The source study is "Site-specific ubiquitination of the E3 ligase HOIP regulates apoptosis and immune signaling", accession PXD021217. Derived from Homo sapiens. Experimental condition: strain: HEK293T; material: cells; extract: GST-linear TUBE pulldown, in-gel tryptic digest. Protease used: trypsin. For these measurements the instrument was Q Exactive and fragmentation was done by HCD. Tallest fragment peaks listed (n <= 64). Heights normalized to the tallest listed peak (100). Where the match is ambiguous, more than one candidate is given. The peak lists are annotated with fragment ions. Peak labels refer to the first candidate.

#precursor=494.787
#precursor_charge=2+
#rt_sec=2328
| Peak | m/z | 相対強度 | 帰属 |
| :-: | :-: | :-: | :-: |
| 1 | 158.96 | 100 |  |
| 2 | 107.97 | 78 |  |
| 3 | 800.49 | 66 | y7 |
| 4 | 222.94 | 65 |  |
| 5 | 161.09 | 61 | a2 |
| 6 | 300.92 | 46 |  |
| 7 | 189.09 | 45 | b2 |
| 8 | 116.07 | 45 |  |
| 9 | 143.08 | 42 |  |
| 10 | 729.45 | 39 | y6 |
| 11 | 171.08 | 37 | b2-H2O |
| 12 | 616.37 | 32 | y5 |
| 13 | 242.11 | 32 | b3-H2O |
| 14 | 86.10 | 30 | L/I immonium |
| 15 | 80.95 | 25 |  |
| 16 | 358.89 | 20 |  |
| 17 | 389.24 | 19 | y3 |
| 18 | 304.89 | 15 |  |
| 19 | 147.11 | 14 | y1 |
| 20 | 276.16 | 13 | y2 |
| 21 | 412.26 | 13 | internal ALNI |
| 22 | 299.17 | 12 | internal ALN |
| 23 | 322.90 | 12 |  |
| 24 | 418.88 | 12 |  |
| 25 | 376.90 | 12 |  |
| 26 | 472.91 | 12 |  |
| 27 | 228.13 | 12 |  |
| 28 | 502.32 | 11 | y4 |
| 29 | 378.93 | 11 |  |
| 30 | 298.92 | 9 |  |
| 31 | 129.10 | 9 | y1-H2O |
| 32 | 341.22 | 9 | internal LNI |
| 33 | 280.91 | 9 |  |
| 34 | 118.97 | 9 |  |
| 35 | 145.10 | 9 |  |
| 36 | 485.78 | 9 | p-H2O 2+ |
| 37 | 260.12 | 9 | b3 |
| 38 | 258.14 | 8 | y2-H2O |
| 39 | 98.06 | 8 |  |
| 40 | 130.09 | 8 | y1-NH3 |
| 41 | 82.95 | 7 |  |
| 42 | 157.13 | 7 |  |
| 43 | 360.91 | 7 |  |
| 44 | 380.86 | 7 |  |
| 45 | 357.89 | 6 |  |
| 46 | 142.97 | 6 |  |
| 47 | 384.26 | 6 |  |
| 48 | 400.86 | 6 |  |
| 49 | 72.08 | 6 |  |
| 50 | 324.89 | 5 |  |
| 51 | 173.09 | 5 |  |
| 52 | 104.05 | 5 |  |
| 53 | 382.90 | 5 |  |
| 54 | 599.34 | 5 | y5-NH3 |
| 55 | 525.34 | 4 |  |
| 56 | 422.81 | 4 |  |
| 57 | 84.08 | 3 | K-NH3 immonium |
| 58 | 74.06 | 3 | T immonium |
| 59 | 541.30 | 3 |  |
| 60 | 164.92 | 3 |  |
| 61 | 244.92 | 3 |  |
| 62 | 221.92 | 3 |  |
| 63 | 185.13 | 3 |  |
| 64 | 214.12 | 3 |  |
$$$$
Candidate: STALNILEK - very high, 99%
Calculated mass: 987.5601 Da | Intensity explained: 43% | Bonds covered: 7 of 8 | Cleavage: one end was not made by the enzyme | Residues whose order the peaks leave open: S1-T2